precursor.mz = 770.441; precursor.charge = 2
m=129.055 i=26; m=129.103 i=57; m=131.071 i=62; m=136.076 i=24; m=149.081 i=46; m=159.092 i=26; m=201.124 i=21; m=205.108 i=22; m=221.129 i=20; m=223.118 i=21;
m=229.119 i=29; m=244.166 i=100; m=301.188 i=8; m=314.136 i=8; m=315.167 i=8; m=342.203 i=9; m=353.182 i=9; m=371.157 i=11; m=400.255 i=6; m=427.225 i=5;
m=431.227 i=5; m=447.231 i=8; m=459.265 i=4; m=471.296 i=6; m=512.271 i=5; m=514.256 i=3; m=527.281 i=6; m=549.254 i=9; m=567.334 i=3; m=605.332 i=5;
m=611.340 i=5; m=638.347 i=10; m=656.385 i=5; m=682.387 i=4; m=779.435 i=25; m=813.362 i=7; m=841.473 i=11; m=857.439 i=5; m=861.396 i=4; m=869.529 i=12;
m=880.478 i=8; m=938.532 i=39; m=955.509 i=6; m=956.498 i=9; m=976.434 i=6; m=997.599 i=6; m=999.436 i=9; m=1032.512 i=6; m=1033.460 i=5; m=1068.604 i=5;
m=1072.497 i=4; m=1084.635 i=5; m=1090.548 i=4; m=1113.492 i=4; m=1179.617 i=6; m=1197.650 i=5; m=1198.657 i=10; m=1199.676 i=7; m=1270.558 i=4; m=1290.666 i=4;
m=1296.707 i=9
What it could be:
1. DLLNSKGEVLAGVPK | firm
Molecular formula: C68H118N18O22; Explained intensity: 34%; Order not fixed by the main ion series: D1-L2, K6-E8, P14-K15
Explained peaks: 129.103 is y1-H2O | 201.124 is a2 | 229.119 is b2 | 244.166 is y2 | 315.167 is int(LNS) | 342.203 is b3 | 400.255 is y4 | 471.296 is y5 | 656.385 is y13++ | 857.439 is b8 | 956.498 is b9 | 997.599 is y10 | 1084.635 is y11 | 1197.650 is b12 | 1296.707 is b13

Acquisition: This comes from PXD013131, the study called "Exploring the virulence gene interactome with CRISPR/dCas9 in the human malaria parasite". Taxon: Plasmodium falciparum 3D7. Formaldehyde cross-linked ring-stage parasites, nuclear chromatin sonicated, anti-HA immunoprecipitation of dCas9-3HA, on-bead trypsin/LysC digestion, C18 StageTip desalting; nanoLC-MS/MS data-dependent label-free on Q Exactive HF-X. The sample: strain: 3D7. Digestion of the proteins employed trypsin. Setup: Q Exactive HF-X, HCD.